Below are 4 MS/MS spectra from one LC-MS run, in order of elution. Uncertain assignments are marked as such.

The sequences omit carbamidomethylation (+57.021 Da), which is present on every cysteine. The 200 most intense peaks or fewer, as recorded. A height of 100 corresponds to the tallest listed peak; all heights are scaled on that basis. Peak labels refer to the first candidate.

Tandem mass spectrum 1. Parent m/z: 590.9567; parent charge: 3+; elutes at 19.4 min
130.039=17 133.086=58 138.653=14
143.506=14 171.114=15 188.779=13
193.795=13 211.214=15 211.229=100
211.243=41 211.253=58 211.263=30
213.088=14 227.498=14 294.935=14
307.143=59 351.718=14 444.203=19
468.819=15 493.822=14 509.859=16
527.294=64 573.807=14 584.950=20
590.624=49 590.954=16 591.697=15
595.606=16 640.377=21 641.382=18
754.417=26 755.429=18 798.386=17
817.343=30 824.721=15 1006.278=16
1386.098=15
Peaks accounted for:
307.14	y2
444.20	y3
527.29	b4
584.95	p-NH3 3+
590.62	p 3+
590.95	p 3+ iso1
640.38	b5
641.38	b5 iso1
754.42	b6
817.34	y6
Interpretation: ERLQINAQNCVHCK picked at isotope +1 (prob. 0.90)
Order not shown by the fragments: E1-Q4, A7-Q8, N9-V11, C13-K14

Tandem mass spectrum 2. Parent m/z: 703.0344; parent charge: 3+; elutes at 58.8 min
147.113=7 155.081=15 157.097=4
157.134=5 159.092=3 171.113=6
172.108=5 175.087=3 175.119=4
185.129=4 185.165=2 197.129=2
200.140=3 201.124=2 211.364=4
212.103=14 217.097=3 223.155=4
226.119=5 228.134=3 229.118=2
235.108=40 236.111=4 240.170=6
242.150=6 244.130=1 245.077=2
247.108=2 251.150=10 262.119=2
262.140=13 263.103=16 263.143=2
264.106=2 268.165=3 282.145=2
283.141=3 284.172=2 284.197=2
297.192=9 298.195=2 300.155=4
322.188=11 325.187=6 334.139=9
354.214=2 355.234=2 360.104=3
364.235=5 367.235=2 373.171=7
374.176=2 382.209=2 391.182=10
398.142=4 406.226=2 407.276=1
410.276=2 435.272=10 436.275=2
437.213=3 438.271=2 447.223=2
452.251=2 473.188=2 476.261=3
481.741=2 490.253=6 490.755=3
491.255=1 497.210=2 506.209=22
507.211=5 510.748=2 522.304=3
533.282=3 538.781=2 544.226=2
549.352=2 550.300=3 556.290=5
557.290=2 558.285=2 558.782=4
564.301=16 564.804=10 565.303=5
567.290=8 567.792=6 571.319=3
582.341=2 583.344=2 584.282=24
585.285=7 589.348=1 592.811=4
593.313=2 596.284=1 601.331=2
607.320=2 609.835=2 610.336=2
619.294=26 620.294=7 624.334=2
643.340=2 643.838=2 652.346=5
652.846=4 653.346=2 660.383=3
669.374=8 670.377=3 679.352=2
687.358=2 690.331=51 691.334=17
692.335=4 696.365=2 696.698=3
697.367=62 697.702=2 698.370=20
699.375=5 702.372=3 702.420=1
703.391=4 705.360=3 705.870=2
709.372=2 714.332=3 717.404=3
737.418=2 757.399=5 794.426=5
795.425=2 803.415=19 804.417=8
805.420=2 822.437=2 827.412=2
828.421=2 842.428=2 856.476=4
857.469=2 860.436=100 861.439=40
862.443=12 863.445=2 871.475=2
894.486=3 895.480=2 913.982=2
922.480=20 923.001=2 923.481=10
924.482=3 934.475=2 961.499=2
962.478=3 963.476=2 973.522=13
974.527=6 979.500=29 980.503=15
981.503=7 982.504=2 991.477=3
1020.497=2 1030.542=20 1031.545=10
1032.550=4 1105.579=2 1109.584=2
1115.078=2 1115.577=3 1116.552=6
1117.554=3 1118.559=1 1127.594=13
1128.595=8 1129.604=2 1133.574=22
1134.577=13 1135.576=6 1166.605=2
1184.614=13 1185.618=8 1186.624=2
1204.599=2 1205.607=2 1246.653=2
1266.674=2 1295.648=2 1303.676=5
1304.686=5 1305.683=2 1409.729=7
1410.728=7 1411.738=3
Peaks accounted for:
147.11	y1
155.08	internal-GP
157.13	internal-AL-CO
171.11	internal-GL
185.13	internal-AL
201.12	internal-LD-CO
212.10	internal-GPG
223.16	internal-LH-CO
226.12	internal-PQ
228.13	internal-GLG
229.12	internal-LD
235.11	a2
236.11	a2 iso1
242.15	internal-GLA
244.13	y2-H2O
245.08	internal-DE
251.15	internal-LH
262.14	y2
263.10	b2
263.14	y2 iso1
264.11	b2 iso1
268.17	internal-PGL
283.14	internal-PQG
284.20	internal-LGL
300.16	internal-ALD
322.19	internal-ALH
325.19	internal-GPGL
334.14	b3
355.23	internal-LGLA
360.10	internal-DED
364.24	internal-LHL
373.17	y3-H2O
374.18	y3-H2O iso1
391.18	y3
435.27	internal-ALHL
436.28	internal-ALHL iso1
437.21	internal-PQGPG
438.27	internal-PGLGL
447.22	b4
473.19	internal-LDED
476.26	internal-HLPQ
481.74	b9-NH3 2+
490.25	b9 2+
490.76	b9 2+ iso1
491.26	b9 2+ iso2
506.21	y4
507.21	y4 iso1
538.78	b10 2+
550.30	internal-PQGPGL
556.29	a5
557.29	a5 iso1
558.29	b11-H2O 2+
558.78	b11-NH3 2+
564.30	y11 2+
564.80	y11 2+ iso1
565.30	y11 2+ iso2
567.29	b11 2+
567.79	b11 2+ iso1
584.28	b5
585.29	b5 iso1
592.81	y12 2+
593.31	y12 2+ iso1
619.29	y5
620.29	y5 iso1
643.34	b13-H2O 2+
643.84	b13-H2O 2+ iso1
652.35	b13 2+
652.85	b13 2+ iso1
653.35	b13 2+ iso2
669.37	a6
670.38	a6 iso1
679.35	b6-H2O
690.33	y6
691.33	y6 iso1
692.34	y6 iso2
696.37	y14-H2O 2+
696.70	p-H2O 3+
697.37	b6
698.37	b6 iso1
699.38	b6 iso2
794.43	b7
795.43	b7 iso1
803.42	y7
804.42	y7 iso1
805.42	y7 iso2
842.43	y8-H2O
860.44	y8
861.44	y8 iso1
862.44	y8 iso2
863.45	y8 iso3
894.49	a8
913.98	b18-H2O 2+
922.48	b8
923.48	b8 iso1
924.48	b8 iso2
962.48	b9-NH3
963.48	b9-NH3 iso1
973.52	y9
974.53	y9 iso1
979.50	b9
980.50	b9 iso1
981.50	b9 iso2
982.50	b9 iso3
1030.54	y10
1031.55	y10 iso1
1032.55	y10 iso2
1105.58	a11
1109.58	y11-H2O
1116.55	b11-NH3
1117.55	b11-NH3 iso1
1118.56	b11-NH3 iso2
1127.59	y11
1128.60	y11 iso1
1129.60	y11 iso2
1133.57	b11
1134.58	b11 iso1
1135.58	b11 iso2
1166.61	y12-H2O
1184.61	y12
1185.62	y12 iso1
1186.62	y12 iso2
1246.65	b12
1295.65	y13-NH3
1303.68	b13
1304.69	b13 iso1
1305.68	b13 iso2
1409.73	y14
1410.73	y14 iso1
1411.74	y14 iso2
Interpretation: DFALHLPQGPGLGLALDEDK picked at isotope +1 (prob. 0.99)
Order not shown by the fragments: D1-F2

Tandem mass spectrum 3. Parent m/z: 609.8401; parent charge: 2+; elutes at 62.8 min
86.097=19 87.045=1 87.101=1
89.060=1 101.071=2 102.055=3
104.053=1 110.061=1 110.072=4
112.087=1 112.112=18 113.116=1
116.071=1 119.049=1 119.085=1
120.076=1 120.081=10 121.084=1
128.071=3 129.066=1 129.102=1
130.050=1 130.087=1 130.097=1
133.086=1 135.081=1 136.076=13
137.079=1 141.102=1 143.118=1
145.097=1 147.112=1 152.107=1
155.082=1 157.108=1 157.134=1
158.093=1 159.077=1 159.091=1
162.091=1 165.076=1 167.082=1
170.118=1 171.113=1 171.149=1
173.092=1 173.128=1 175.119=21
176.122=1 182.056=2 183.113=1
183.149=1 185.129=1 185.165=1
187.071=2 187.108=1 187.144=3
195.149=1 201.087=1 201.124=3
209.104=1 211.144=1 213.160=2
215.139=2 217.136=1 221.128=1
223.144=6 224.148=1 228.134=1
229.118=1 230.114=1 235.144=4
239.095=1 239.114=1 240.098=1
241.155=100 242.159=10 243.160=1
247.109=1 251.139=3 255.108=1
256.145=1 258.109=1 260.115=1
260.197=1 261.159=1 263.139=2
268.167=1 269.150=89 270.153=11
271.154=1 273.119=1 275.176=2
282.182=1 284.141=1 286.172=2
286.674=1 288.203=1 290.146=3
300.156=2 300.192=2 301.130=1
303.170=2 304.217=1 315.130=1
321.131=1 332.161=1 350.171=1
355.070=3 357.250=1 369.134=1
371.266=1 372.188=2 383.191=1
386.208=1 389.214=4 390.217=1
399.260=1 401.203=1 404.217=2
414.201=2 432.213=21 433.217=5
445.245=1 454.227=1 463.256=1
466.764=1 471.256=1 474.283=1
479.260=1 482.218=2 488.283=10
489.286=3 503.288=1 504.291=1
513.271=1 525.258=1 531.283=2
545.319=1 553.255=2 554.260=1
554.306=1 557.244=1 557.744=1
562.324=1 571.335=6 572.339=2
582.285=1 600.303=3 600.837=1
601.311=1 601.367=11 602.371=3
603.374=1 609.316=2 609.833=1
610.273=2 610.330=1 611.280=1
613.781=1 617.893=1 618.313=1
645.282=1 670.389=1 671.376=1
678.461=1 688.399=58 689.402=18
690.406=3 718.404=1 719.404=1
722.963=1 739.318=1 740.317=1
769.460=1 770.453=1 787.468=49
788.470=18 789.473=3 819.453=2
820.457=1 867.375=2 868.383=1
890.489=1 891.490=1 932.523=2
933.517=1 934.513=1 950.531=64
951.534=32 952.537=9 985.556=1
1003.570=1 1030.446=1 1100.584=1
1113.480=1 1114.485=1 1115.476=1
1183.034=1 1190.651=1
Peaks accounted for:
86.10	immonium L/I
87.10	immonium L/I iso1
102.06	immonium E
112.09	immonium R-NH3
128.07	a1
136.08	immonium Y
137.08	immonium Y iso1
157.11	y1-H2O
158.09	y1-NH3
173.13	internal-SL-CO
175.12	y1
176.12	y1 iso1
183.11	internal-SL-H2O
185.17	internal-LV-CO
187.11	internal-VS
201.12	internal-SL
213.16	internal-LV
235.14	internal-YV-CO
241.16	a2
242.16	a2 iso1
243.16	a2 iso2
251.14	b2-H2O
263.14	internal-YV
269.15	b2
270.15	b2 iso1
271.15	b2 iso2
273.12	y2-NH3
282.18	internal-VSL-H2O
290.15	y2
300.19	internal-VSL
332.16	internal-YVS-H2O
350.17	internal-YVS
372.19	y3-NH3
389.21	y3
390.22	y3 iso1
399.26	internal-VSLV
404.22	a3
414.20	b3-H2O
432.21	b3
433.22	b3 iso1
463.26	internal-LYVS
466.76	y8-H2O 2+
471.26	y4-NH3
488.28	y4
489.29	y4 iso1
503.29	a4
504.29	a4 iso1
513.27	b4-H2O
531.28	b4
600.30	b5-H2O
600.84	p-H2O 2+
601.31	b5-H2O iso1
601.37	y5
602.37	y5 iso1
603.37	y5 iso2
618.31	b5
670.39	y6-H2O
671.38	y6-NH3
688.40	y6
689.40	y6 iso1
690.41	y6 iso2
769.46	y7-H2O
787.47	y7
788.47	y7 iso1
789.47	y7 iso2
932.52	y8-H2O
950.53	y8
951.53	y8 iso1
952.54	y8 iso2
Interpretation: [+26.0157]-ELYVSLVVDR (prob. 0.65); alternatively something else (prob. 0.35)

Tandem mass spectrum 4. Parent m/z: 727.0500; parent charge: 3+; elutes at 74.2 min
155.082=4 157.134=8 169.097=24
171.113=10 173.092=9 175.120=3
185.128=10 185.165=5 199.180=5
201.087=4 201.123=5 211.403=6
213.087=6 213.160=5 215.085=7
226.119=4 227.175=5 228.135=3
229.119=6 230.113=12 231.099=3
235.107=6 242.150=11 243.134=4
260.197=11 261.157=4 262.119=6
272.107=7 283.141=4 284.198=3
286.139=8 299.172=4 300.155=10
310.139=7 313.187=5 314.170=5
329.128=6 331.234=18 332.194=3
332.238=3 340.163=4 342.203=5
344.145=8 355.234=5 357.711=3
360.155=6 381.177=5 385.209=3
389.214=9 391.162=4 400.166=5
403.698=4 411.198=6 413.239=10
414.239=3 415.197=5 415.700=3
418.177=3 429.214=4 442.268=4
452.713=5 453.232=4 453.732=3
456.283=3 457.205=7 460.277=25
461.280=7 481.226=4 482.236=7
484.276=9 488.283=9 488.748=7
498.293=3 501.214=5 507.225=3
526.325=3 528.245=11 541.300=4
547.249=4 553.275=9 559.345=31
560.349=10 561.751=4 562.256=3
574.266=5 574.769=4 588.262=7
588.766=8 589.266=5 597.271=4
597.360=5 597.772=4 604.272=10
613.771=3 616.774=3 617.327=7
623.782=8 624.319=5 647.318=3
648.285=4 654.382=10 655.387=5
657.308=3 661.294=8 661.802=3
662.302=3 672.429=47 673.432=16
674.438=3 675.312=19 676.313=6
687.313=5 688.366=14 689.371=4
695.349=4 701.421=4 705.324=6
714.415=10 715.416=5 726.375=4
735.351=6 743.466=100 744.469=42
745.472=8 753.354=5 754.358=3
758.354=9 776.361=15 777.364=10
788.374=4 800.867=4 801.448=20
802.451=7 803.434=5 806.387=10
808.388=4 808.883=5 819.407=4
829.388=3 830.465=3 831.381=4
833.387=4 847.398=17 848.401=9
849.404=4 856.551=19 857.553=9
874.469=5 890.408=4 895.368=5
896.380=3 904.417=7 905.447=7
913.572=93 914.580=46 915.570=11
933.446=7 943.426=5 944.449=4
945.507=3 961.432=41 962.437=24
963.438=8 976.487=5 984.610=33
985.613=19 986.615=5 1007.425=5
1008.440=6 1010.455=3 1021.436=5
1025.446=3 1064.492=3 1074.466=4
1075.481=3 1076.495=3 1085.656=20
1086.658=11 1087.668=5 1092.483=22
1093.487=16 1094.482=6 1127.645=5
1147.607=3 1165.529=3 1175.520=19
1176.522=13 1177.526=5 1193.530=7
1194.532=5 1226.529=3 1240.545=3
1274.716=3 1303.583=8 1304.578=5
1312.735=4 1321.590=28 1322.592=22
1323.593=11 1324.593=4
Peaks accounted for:
155.08	internal-TA-H2O
157.13	internal-IA-CO
169.10	b2
171.11	internal-GI
173.09	internal-TA
185.13	internal-IA
185.17	internal-LV-CO
201.09	internal-EA
201.12	internal-VE-CO
213.09	internal-PD
213.16	internal-LV
229.12	internal-VE
230.11	internal-TAG
242.15	internal-AGI
260.20	y2
284.20	internal-ALV
300.16	internal-VEA
310.14	internal-PPD
313.19	internal-AGIA
314.17	internal-EAL
331.23	y3
332.24	y3 iso1
342.20	internal-LVE
355.23	internal-GIAL
360.16	internal-PDF
381.18	b4
413.24	internal-ALVE
414.24	internal-ALVE iso1
442.27	y4-H2O
457.21	internal-PPDF
460.28	y4
461.28	y4 iso1
507.23	internal-PDFF
528.25	b5
559.35	y5
560.35	y5 iso1
604.27	internal-PPDFF
647.32	a6
657.31	b6-H2O
672.43	y6
673.43	y6 iso1
674.44	y6 iso2
675.31	b6
676.31	b6 iso1
705.32	internal-PPDFFT
743.47	y7
744.47	y7 iso1
745.47	y7 iso2
758.35	b7-H2O
776.36	b7
777.36	b7 iso1
819.41	a8
829.39	b8-H2O
847.40	b8
848.40	b8 iso1
849.40	b8 iso2
856.55	y8
857.55	y8 iso1
904.42	b9
913.57	y9
914.58	y9 iso1
943.43	b10-H2O
984.61	y10
985.61	y10 iso1
986.62	y10 iso2
1064.49	a11
1074.47	b11-H2O
1085.66	y11
1086.66	y11 iso1
1087.67	y11 iso2
1092.48	b11
1093.49	b11 iso1
1094.48	b11 iso2
1165.53	a12
1175.52	b12-H2O
1176.52	b12-H2O iso1
1177.53	b12-H2O iso2
1193.53	b12
1194.53	b12 iso1
1303.58	b14-H2O
1304.58	b14-H2O iso1
1312.74	y14-H2O
1321.59	b14
1322.59	b14 iso1
1323.59	b14 iso2
1324.59	b14 iso3
Interpretation: APPDFFTAGGMTAGIALVEALK picked at isotope +2 (prob. 0.95); alternatively PAPDFFTAGGMTAGIALVEALK picked at isotope +2 (prob. 0.05)
Order not shown by the fragments: A1-P2, P3-D4, G10-M11, L21-K22

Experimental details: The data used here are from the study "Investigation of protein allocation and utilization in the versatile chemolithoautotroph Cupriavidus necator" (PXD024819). The origin of the sample is Cupriavidus necator H16. Bead-beating lysis in urea/TEAB, DTT reduction, chloroacetamide alkylation, Lys-C and trypsin digestion, SPE cleanup; nanoLC C18 (50 cm) 90 min gradient on Q Exactive HF, data-dependent top-8 acquisition, label-free. Recorded for this sample: strain: H16 (DSM 428); genome: GCA_000009285.2; material: whole cells; setting: chemostat steady state; medium: minimal medium, ammonium limitation (fructose carbon source); dilution rate: 0.20 per hour. Digestion was done with trypsin. Fragmentation by HCD; spectra measured on Q Exactive HF.